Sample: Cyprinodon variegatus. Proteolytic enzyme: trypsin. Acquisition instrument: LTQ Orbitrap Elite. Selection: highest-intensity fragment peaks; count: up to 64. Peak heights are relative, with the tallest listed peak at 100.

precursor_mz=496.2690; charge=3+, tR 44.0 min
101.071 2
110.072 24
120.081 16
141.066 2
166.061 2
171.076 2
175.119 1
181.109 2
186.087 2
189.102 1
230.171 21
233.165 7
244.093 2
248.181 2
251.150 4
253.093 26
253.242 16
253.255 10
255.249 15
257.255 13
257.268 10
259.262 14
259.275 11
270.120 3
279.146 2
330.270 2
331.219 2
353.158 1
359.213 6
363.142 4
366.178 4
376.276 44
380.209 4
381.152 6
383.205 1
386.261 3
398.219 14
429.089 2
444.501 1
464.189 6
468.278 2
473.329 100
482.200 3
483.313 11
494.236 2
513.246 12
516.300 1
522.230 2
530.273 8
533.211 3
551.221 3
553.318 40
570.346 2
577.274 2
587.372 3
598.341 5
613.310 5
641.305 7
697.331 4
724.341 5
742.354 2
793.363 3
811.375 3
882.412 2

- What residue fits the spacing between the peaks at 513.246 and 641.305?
  Spacing 128.059 -> glutamine (Q), residue mass 128.059.

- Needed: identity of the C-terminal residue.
  Lysine (K).

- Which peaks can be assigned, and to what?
  - 376.276: y1 +K[TMT6plex]
- 473.329: y2 +P
- 587.372: y3 +N
- 398.219: b3 +FIH
- 513.246: b4 +D
- 641.305: b5 +Q
- 742.354: b6 +T
- 570.346: y3-NH3
- 380.209: b3-H2O
- 724.341: b6-H2O
- 811.375: b7-H2O
- 882.412: b8-H2O
- 233.165: a2
- 613.310: a5
- 186.087: AN internal
- 244.093: DQ internal
- 251.150: IH internal
- 253.093: HD internal
- 366.178: IHD internal
- 381.152: HDQ internal
- 482.200: HDQT internal
- 494.236: IHDQ internal
- 101.071: Imm-Q
- 110.072: Imm-H
- 120.081: Imm-F
- 230.171: tag ion

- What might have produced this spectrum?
  FIHDQTSANPK[TMT6plex]
Estimated confidence: secure, 99%
Alternative assignments: none close